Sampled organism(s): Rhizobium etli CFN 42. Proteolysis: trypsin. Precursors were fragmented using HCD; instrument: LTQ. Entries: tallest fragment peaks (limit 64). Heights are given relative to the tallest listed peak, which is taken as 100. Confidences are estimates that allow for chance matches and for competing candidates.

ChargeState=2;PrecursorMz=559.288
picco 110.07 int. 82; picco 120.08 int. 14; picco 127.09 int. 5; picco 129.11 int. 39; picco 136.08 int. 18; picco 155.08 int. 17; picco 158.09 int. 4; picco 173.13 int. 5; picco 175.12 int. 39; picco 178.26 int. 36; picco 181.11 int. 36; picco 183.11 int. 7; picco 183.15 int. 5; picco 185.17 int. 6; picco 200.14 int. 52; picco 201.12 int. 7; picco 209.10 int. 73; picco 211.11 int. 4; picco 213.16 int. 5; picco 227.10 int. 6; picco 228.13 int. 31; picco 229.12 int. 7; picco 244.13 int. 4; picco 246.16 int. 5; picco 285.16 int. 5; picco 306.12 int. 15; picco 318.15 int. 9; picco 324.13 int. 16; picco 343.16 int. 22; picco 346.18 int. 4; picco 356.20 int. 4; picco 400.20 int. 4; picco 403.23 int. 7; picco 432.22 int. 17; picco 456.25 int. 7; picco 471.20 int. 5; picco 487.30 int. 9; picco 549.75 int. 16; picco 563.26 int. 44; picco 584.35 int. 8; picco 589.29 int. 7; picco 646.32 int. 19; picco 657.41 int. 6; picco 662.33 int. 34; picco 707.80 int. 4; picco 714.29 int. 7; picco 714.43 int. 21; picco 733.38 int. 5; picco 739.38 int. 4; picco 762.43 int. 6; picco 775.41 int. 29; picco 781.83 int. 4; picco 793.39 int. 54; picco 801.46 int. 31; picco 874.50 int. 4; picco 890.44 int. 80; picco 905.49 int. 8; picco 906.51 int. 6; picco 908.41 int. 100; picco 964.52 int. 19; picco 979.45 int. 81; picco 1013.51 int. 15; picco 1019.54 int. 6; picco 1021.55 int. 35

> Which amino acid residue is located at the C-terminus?
Residue: arginine (R).

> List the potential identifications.
- NLDLVMGAER | almost certain, 99%

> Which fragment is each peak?
158.09: y1-NH3
175.12: y1
200.14: a2
211.11: b2-NH3
228.13: b2
343.16: b3
432.22: y4
456.25: b4
563.26: y5
662.33: y6
775.41: y7
890.44: y8

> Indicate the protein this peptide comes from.
Septum site-determining protein MinD (minD, Q2JZU3), residues 45 to 54.

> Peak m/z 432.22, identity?
m/z 432.22 corresponds to y4, i.e. the last 4 residues (GAER), charge 1+.